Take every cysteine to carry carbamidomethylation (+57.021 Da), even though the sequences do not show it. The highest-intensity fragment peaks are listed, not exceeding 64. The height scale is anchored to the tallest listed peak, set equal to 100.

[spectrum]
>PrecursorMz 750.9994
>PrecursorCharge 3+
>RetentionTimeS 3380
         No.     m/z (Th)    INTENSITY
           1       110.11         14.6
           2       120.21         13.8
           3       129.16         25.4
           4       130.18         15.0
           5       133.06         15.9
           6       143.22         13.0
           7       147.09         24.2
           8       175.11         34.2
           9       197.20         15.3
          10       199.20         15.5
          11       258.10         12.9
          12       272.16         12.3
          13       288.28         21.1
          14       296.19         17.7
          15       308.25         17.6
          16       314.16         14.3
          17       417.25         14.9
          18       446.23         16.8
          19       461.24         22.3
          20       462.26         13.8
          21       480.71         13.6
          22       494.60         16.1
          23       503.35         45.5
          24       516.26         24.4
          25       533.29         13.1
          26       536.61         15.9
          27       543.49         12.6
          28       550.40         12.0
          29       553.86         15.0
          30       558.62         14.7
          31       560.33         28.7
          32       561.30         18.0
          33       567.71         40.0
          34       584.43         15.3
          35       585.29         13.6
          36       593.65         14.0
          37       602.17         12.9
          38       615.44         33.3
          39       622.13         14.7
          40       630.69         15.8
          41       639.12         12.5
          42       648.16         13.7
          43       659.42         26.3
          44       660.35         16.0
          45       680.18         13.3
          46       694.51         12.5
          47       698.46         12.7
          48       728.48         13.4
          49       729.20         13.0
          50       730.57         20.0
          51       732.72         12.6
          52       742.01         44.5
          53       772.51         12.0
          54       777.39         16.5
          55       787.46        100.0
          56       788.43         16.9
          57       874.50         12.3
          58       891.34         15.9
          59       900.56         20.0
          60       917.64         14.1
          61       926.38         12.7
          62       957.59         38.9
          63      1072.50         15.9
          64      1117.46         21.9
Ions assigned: 175.11 y1 +R, 288.28 y2 +I, 417.25 y3 +E, 516.26 y4 +V, 615.44 y5 +V, 308.25 y5(2+), 730.57 y6 +D, 787.46 y7 +G, 900.56 y8 +I, 957.59 y9 +G, 533.29 b4, 777.39 b6 +DE, 891.34 b7 +N, 446.23 b7(2+), 503.35 b8(2+) +N, 567.71 b9(2+) +E, 648.16 b5 or b10(2+), 1117.46 y10 or b9-NH3, 110.11 H immonium, 788.43 y7 iso1
Top hit: (fo)-MHVHDENNECGIGDVVEIR
Estimated confidence: 75%

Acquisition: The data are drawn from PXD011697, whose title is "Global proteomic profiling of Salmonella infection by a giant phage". Conditions of this sample: organism: Salmonella enterica serovar Typhimurium; material: cells; medium: M9CA medium with glucose. Digestion: trypsin. Instrument used: Orbitrap Fusion Lumos. Fragment m/z values are accurate only to about 0.5.